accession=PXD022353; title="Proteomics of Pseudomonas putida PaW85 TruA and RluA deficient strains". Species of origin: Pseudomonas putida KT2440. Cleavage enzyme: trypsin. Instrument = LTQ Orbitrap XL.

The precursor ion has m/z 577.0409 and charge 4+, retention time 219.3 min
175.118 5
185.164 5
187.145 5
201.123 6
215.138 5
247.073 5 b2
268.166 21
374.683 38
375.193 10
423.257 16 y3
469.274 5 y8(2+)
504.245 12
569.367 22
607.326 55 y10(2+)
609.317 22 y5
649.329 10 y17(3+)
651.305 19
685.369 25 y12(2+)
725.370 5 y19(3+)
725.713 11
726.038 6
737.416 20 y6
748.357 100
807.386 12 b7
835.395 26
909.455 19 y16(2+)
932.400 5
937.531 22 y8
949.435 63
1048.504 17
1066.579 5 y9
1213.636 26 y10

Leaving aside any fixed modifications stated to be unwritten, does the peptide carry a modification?
No.

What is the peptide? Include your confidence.
MDLKGFDEGVFESIKADYLK (high, 99%)